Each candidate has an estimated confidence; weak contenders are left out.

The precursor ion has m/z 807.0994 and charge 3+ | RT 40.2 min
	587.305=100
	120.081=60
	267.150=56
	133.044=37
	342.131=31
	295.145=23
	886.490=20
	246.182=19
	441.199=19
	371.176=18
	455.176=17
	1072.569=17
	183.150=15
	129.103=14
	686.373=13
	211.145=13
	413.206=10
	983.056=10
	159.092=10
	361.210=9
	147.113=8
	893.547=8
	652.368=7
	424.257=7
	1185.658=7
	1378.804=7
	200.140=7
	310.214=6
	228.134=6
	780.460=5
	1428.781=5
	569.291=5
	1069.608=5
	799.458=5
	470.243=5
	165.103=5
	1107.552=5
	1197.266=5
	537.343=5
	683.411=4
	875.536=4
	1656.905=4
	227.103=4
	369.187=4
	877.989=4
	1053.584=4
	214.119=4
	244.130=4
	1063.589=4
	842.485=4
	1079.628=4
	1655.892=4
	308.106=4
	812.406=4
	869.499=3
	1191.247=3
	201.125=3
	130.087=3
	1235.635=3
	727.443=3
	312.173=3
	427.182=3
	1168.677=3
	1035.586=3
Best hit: FFC[Carbamidomethyl]PIVNLDKLWSLVPEDVK
How sure: 99%
Other possibilities: none found
Calculated mass: 2418.2657 Da; Mass error: +4.4 ppm; Share of listed intensity explained: 85%; Order not shown by the fragments: P4-I5, N7-L8, D9-K10, P16-E17
Fragment ions: immonium F = 120.081, y1-H2O = 129.103, y1-NH3 = 130.087, immonium C(cam) = 133.044, y1 = 147.113, immonium W = 159.092, int PI-CO = 183.150, int NL-CO = 200.140, int SL = 201.125, int PI = 211.145, int VN = 214.119, int PE = 227.103, int NL = 228.134, int DK = 244.130, y2 = 246.182, a2 = 267.150, b2 = 295.145, int FC[Carbamidomethyl] = 308.106, int PIV = 310.214, int PED = 342.131, y3 = 361.210, int C[Carbamidomethyl]PI = 371.176, int PIVN = 424.257, a3 = 427.182, int VPED = 441.199, b3 = 455.176, int C[Carbamidomethyl]PIV = 470.243, int PIVNL = 537.343, y5-H2O = 569.291, y5 = 587.305, int PIVNLD = 652.368, y6 = 686.373, y7 = 799.458, y15++ = 877.989, y8 = 886.490, y17++ = 983.056, y9 = 1072.569, y10 = 1185.658, y12 = 1428.781, y14 = 1655.892, y14 isotope = 1656.905

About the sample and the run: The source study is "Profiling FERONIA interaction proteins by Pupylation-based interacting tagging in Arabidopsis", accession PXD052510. The sample originates from Arabidopsis thaliana. The sample: strain: Col-0; extract: anti-FLAG immunoprecipitation of pupylated proteins. Cleaved with trypsin. The spectra come from Orbitrap Fusion Lumos, and fragmentation was by HCD.